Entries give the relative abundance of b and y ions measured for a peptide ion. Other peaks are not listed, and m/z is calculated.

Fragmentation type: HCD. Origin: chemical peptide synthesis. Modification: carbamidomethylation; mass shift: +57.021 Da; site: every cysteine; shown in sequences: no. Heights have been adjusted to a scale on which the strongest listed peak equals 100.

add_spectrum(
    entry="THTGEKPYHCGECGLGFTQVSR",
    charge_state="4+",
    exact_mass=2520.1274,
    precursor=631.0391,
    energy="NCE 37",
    MZ=np.array([175.119,239.114,262.151,295.666,340.162,361.219,397.183,466.535,489.278,519.878,526.226,590.326,606.267,634.777,654.321,699.299,737.394,779.314,794.416,807.825,864.367,892.878,907.500,964.521,1051.496]),
    h=np.array([24.4,100.0,21.3,3.7,19.6,37.8,3.4,3.5,46.8,3.6,10.6,82.2,4.4,3.4,7.6,11.6,26.1,3.8,90.8,24.4,5.6,9.5,4.7,5.0,5.2]),
    label=["y1","b2","y2","y5^2","b3","y3","b4","b12^3","y4","b13^3","b5","y5","b10^2","b11^2","b6","b12^2","y6","b13^2","y7","b14^2","b15^2","b16^2","y8","y9","b9"]
)

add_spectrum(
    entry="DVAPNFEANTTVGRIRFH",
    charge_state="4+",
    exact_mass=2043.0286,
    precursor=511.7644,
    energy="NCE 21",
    MZ=np.array([156.077,215.103,286.140,400.891,424.570,442.764,493.288,497.235,516.607,543.812,554.622,581.304,586.973,600.833,610.652,636.352,644.304,700.873,773.346,774.408,831.429]),
    h=np.array([3.9,30.4,10.3,0.7,1.8,1.3,4.4,3.1,2.1,4.5,1.6,9.4,77.6,10.9,100.0,23.0,4.3,8.2,1.4,4.8,3.0]),
    label=["y1","b2","b3","y10^3","y11^3","y7^2","y8^2","b5","y13^3","y9^2","y14^3","b16^3","y15^3","y10^2","y16^3","y11^2","b6","y12^2","b7","y13^2","y14^2"]
)

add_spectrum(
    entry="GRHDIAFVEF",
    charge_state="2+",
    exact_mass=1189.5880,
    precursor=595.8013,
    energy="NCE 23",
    MZ=np.array([166.086,214.130,290.154,295.129,325.672,351.189,394.197,399.206,448.741,466.216,513.262,541.266,567.291,579.300,612.303,650.337,725.387,797.405,896.474,977.473,1025.516]),
    h=np.array([12.0,0.9,0.4,15.6,2.7,0.9,7.3,29.5,47.4,3.0,100.0,2.9,0.3,9.1,1.7,15.3,0.4,30.6,47.1,0.5,13.9]),
    label=["y1","b2","b5^2","y2","b6^2","b3","y3","b7^2","b8^2","b4","b9^2","y4","y9^2","b5","y5","b6","y6","b7","b8","y8","b9"]
)

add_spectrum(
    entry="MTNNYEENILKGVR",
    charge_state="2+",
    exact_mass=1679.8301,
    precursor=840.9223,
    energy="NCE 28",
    MZ=np.array([175.119,233.095,331.209,459.304,461.181,572.388,624.245,667.857,724.878,775.402,799.515,928.557,1057.600,1220.663,1334.706]),
    h=np.array([54.1,18.4,100.0,40.7,13.7,52.0,27.3,20.5,53.8,28.9,30.5,50.8,79.6,38.4,19.3]),
    label=["y1","b2","y3","y4","b4","y5","b5","y11^2","y12^2","y13^2","y7","y8","y9","y10","y11"]
)

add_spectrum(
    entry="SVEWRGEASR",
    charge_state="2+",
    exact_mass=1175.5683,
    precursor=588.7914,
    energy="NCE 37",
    MZ=np.array([175.119,187.108,262.151,316.150,329.669,333.188,338.180,422.701,431.220,462.231,495.741,502.230,519.252,545.275,658.331,715.352,844.395,915.432,990.475,1002.464]),
    h=np.array([41.4,42.2,4.9,13.7,5.8,30.0,5.6,9.3,100.0,4.9,6.7,4.4,46.4,4.4,30.5,2.0,55.9,8.1,2.0,10.7]),
    label=["y1","b2","y2","b3","b5^2","y3","y6^2","b7^2","y7^2","y4","y8^2","b4","y5","y9^2","b5","b6","b7","b8","y8","b9"]
)

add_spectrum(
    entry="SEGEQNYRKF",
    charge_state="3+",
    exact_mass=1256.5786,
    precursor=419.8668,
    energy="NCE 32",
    MZ=np.array([166.086,217.082,294.181,428.227,450.282,492.749,521.259,613.346,727.389,855.447]),
    h=np.array([72.5,57.5,20.4,16.5,28.9,7.6,64.5,66.7,100.0,59.0]),
    label=["y1","b2","y2","y6^2","y3","y7^2","y8^2","y4","y5","y6"]
)